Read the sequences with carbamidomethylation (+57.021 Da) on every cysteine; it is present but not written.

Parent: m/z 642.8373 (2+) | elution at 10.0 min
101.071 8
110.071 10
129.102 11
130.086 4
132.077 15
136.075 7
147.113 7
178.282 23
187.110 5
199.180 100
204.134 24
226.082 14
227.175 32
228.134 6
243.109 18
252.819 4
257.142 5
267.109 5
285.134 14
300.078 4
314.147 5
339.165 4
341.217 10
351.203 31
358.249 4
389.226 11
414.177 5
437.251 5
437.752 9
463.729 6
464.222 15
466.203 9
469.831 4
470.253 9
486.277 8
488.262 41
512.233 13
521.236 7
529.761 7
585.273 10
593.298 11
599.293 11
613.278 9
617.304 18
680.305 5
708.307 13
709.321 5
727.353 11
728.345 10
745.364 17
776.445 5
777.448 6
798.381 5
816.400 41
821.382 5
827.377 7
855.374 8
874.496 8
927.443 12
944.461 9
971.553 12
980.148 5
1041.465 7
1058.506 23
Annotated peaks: 147.113 [y1 +K], 204.134 [y2 +G], 351.203 [y3 +F], 488.262 [y4 +H], 617.304 [y5 +E], 745.364 [y6 +Q], 816.400 [y7 +A], 944.461 [y8 +Q], 1058.506 [y9 +N], 227.175 [b2 +LL], 341.217 [b3 +N], 129.102 [y1-18], 130.086 [y1-17], 187.110 [y2-17], 470.253 [y4-18], 599.293 [y5-18], 727.353 [y6-18], 798.381 [y7-18], 463.729 [y8-18^2], 464.222 [y8-17^2], 1041.465 [y9-17], 521.236 [y9-17^2], 199.180 [a2], 228.134 [LN internal], 243.109 [NQ internal], 267.109 [EH internal], 285.134 [HF internal], 314.147 [NQA internal], 414.177 [EHF internal], 466.203 [AQEH internal], 101.071 [imm. Q], 110.071 [imm. H]
Leading candidate: LLNQAQEHFGK
Estimated probability: 0.99
Modifications: none | Elemental formula: C57H89N17O17 | Error: -1.7 ppm | Intensity explained: 66% | Cleavages seen: 9 of 10 | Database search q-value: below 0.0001 | Source protein: Serotransferrin (TF, P02787) | Location: 285-295 | Precursor neutral mass: 1283.660 Da | Residues whose order the peaks leave open: none

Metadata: Sampled organism(s): Homo sapiens. The study asks how leader and follower cell subpopulations, isolated from a collectively invading cancer cell population by image-guided selection (SaGA), communicate during cooperative invasion. Conditioned media from the two subpopulations were compared by label-free proteomics to define differences in their secreted proteins. The sample: material: conditioned medium; strain: leader subpopulation. The digestion used trypsin. Spectra from Thermo Orbitrap Fusion Lumos Tribrid, fragmentation method HCD.